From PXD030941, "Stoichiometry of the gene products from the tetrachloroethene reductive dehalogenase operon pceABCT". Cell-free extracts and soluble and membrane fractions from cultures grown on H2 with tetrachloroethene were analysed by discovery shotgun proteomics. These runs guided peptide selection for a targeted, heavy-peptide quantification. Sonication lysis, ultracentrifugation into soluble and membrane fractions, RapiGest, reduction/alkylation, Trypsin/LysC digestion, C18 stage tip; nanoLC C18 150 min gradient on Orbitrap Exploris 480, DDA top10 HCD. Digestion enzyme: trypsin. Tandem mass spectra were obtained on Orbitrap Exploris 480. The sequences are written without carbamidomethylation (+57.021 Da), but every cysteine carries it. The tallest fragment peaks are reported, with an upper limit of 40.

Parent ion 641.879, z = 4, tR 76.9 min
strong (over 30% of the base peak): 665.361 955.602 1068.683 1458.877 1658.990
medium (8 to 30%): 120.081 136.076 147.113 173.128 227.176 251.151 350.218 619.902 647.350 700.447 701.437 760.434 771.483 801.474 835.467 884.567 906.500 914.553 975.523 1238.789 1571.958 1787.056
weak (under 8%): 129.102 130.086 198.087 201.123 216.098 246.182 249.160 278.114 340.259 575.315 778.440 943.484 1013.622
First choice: IHVIDSLGASLGYGLLALAANRLVK
Estimated confidence: high, 99%
Modified residues: none
Chemical formula: C117H198N32O32
Matched intensity: 90%
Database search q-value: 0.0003
Measured neutral mass: 2563.487 Da
Stretches of unproven order: I1-H2, I4-S6, G14-L15, A20-L23
Identified fragments: 129.102 y1-H2O; 130.086 y1-NH3; 136.076 imm(Y); 147.113 y1; 173.128 int. SL-CO; 198.087 int. GAS-H2O; 201.123 int. SL; 216.098 int. GAS; 227.176 int. LL; 246.182 y2; 251.151 b2; 278.114 int. GYG; 350.218 b3; 619.902 y12 2+; 647.350 b6-H2O; 665.361 b6; 700.447 y6; 701.437 y13 2+; 760.434 b7-H2O; 771.483 y7; 778.440 b7; 835.467 b8; 884.567 y8; 906.500 b9; 955.602 y9; 975.523 b10-H2O; 1068.683 y10; 1238.789 y12; 1458.877 y14; 1571.958 y15; 1658.990 y16; 1787.056 y18